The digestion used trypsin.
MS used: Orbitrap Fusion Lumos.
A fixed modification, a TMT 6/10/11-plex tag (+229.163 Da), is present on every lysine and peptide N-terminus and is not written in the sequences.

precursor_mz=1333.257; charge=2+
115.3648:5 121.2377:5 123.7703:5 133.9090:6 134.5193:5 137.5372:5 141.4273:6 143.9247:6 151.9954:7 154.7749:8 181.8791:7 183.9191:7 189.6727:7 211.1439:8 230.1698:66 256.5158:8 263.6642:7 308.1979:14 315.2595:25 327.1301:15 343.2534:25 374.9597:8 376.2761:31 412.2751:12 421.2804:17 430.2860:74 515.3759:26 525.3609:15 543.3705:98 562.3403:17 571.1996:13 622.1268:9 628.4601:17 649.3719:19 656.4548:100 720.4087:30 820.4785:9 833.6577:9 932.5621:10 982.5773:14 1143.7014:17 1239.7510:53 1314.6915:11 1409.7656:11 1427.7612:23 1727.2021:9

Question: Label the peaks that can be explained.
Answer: [(211.1439, "internal-LP"), (230.1698, "whole tag"), (308.1979, "internal-LPP"), (315.2595, "a1"), (327.1301, "internal-PND"), (343.2534, "b1"), (376.2761, "y1"), (412.2751, "b2-H2O"), (421.2804, "internal-LPPL"), (430.2860, "b2"), (515.3759, "a3"), (525.3609, "b3-H2O"), (543.3705, "b3"), (562.3403, "y3"), (571.1996, "internal-PNDED"), (628.4601, "a4"), (649.3719, "y4"), (656.4548, "b4"), (720.4087, "y5"), (932.5621, "y7"), (982.5773, "b7"), (1239.7510, "y10")]

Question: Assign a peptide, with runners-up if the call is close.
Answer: ISLLPNDEDSLPPLLVASGEK
Confidence: confident, 99%

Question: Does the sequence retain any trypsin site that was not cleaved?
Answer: Zero missed sites.

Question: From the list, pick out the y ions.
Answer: y1, y3, y4, y5, y7 and y10.

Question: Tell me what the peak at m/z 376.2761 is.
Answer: The ion y1 gives the peak at m/z 376.2761; it corresponds to the last residue (K), charge 1+.

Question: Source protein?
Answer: Zinc finger FYVE domain-containing protein (A0A8C0Q0R6), residues 1010 to 1030 (not unique: other genes encoding it, 1).